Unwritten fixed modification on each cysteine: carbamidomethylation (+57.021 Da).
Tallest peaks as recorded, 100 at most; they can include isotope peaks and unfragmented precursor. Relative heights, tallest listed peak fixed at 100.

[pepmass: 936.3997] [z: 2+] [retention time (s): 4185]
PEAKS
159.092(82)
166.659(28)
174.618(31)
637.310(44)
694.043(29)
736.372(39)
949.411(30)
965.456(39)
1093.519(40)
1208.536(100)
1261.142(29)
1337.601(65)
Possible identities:
  WSNFEDQNDVEWFR (90%)
Modified residues: none; Chemical formula: C85H110N22O27; Theoretical neutral mass: 1870.7911 Da; Precursor error: -3.3 ppm; Bonds covered: 6 of 13; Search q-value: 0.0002; From protein: adenosine deaminase (AO090011000062, Q2U1E5); Protein's organism: Aspergillus oryzae; Precursor neutral mass: 1870.785 Da
Peaks accounted for: 159.092 (immonium W), 637.310 (y4), 736.372 (y5), 965.456 (y7), 1093.519 (y8), 1208.536 (y9), 1337.601 (y10)

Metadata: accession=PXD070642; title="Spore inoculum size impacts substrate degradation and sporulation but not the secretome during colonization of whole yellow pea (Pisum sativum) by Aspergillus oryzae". The study covers Lathyrus oleraceus and Aspergillus oryzae RIB40. The study asks how spore inoculum size affects solid-state fermentation of whole yellow pea by Aspergillus oryzae, grown for 7 days. Aqueous extracts of colonized peas from different inoculum sizes were compared by secretome proteomics, alongside enzyme assays, colonization, biomass loss and sporulation. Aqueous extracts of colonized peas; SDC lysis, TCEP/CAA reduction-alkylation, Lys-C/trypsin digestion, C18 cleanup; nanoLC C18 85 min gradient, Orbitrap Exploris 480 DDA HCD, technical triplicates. The sample: material: aqueous extract of colonized pea; time: 7 days; medium: whole yellow pea (solid-state fermentation). The protease here was trypsin. The mass spectrometer used for acquisition was Orbitrap Exploris 480.